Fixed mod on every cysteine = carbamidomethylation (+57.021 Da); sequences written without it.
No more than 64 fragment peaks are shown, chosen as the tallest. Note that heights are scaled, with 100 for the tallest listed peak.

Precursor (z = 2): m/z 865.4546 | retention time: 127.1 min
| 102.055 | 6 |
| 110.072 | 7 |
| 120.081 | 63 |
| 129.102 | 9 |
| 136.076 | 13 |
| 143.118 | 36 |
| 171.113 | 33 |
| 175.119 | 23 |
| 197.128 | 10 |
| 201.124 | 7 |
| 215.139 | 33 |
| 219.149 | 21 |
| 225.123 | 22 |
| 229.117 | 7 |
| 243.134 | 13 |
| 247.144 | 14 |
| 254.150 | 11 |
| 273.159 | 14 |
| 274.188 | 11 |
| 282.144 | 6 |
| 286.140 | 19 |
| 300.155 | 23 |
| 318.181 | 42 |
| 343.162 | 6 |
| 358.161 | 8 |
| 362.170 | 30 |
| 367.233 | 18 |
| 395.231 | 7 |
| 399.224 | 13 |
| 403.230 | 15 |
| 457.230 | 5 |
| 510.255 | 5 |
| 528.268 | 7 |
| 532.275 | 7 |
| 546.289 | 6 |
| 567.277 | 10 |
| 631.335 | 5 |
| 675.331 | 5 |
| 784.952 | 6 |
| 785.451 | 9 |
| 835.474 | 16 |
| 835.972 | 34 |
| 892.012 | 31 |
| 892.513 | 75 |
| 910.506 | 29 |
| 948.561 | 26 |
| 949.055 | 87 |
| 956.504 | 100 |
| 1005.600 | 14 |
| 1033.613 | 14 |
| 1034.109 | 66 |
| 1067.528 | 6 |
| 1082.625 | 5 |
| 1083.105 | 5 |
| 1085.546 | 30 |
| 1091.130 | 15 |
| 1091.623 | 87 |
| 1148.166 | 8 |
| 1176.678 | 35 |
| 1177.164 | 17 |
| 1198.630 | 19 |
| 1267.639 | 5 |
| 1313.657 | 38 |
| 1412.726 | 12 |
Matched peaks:
102.055	E immonium
120.081	F immonium
143.118	a2
171.113	b2
175.119	y1
274.188	y2
318.181	b3
358.161	internal-DLE
362.170	internal-FVD
403.230	y3
457.230	internal-VDLE
532.275	b5
631.335	y5
956.504	y8
1067.528	y9-H2O
1085.546	y9
1198.630	y10
1313.657	y11
1412.726	y12
Best hit: AVFVDLEPT[+27.9949]VIDEVR
Confidence in the match: 85%
Formula: C78H124N18O26
Theoretical neutral mass: 1728.8934 Da
Residues whose order the peaks leave open: A1-V2, P8-V10, I11-D12

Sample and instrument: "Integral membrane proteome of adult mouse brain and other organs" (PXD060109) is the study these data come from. The sample analysed here came from Mus musculus. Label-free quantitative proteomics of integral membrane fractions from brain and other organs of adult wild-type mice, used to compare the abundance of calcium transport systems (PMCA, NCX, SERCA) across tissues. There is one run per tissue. The sample: genotype: wild type; material: forebrain; extract: integral membrane fraction (carbonate-extracted); time: adult. The enzyme used for digestion was trypsin.